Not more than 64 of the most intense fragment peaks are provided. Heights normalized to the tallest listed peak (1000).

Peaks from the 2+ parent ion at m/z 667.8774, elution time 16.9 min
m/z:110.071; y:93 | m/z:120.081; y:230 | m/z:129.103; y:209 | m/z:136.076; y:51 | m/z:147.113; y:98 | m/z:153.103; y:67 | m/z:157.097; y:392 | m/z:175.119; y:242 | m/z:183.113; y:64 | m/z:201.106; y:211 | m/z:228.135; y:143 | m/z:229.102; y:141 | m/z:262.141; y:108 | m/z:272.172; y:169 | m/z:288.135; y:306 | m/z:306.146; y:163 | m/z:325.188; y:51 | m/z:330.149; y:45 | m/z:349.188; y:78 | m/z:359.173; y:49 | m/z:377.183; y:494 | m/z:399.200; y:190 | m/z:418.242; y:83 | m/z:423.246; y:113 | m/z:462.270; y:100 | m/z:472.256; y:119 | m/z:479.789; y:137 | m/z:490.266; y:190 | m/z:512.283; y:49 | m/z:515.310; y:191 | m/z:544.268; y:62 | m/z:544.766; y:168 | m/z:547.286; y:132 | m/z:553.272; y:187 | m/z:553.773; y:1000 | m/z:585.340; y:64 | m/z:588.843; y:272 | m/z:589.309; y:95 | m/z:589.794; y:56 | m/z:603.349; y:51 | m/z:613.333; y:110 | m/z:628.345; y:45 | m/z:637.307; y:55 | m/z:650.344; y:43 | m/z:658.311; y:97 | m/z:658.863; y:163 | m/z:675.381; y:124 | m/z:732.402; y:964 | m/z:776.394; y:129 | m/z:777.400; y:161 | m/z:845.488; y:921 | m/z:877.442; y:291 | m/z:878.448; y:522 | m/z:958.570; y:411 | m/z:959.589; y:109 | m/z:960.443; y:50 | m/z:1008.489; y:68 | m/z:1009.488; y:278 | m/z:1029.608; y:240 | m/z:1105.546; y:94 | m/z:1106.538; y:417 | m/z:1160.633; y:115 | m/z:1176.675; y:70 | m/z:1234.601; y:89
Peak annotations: 175.119 [y1] | 418.242 [y3] | 547.286 [y4] | 675.381 [y5] | 732.402 [y6] | 845.488 [y7] | 423.246 [y7^2] | 958.570 [y8] | 479.789 [y8^2] | 1029.608 [y9] | 515.310 [y9^2] | 1176.675 [y10] | 588.843 [y10^2] | 306.146 [b3] | 377.183 [b4] | 490.266 [b5] | 603.349 [b6] | 1160.633 [b11] | 288.135 [b3-H2O] | 359.173 [b4-H2O] | 472.256 [b5-H2O] | 585.340 [b6-H2O] | 349.188 [a4] | 462.270 [a5] | 120.081 [F immonium]
Call: GTFAILGKEKDR (high)
Calculated mass: 1333.7354 Da | Precursor mass error: +3.6 ppm | Matched intensity: 48% | Bond coverage: 9 of 11 | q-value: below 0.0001 | Neutral mass: 1333.740 Da

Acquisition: The study's record names Nitratidesulfovibrio vulgaris str. Hildenborough and Methanococcus maripaludis S2. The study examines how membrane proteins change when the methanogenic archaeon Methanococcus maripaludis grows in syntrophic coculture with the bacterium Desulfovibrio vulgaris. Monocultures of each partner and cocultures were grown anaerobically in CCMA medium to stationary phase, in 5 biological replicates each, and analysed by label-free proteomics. Recorded for this sample: treatment: monoculture; material: whole cells; medium: CCMA medium, anaerobic, 37 °C; time: stationary phase. For digestion, trypsin was used. The fragmentation method was HCD, and the measurements were made on Orbitrap Exploris 480.